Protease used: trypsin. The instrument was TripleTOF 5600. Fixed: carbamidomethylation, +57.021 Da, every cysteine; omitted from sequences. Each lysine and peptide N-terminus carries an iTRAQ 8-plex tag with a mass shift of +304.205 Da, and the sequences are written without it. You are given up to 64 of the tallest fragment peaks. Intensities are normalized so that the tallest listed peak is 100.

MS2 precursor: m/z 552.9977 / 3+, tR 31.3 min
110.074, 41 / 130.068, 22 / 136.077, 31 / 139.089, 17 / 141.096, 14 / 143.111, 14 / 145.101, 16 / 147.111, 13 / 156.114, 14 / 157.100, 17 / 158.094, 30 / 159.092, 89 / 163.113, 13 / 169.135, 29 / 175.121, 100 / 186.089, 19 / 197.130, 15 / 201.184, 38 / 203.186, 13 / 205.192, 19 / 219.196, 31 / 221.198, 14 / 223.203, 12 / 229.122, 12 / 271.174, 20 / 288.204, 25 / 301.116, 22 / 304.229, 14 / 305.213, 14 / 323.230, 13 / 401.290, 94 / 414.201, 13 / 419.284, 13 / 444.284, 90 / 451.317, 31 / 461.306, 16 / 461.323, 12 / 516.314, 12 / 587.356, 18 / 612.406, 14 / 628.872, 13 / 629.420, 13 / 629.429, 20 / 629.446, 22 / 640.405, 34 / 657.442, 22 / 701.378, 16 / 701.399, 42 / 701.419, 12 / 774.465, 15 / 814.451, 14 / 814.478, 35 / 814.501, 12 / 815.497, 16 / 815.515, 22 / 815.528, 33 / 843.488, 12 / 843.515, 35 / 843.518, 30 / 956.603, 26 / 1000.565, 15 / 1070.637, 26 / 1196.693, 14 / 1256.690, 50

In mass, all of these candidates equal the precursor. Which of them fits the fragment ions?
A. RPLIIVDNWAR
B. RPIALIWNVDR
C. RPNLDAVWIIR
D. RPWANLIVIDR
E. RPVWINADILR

RPVWINADILR, option E.

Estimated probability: 99%
Peak annotations: 175.121: y1; 288.204: y2; 401.290: y3; 516.314: y4; 587.356: y5; 701.399: y6; 814.478: y7; 1000.565: y8; 1196.693: y10; 461.306: b1; 657.442: b3; 843.515: b4; 956.603: b5; 1070.637: b6; 1256.690: b8; 158.094: y1-NH3; 271.174: y2-NH3; 640.405: b3-NH3; 629.446: a3; 815.528: a4; 169.135: int. PV-CO; 186.089: int. NA; 197.130: int. PV; 301.116: int. NAD; 414.201: int. INAD; 159.092: immonium W; 305.213: intact tag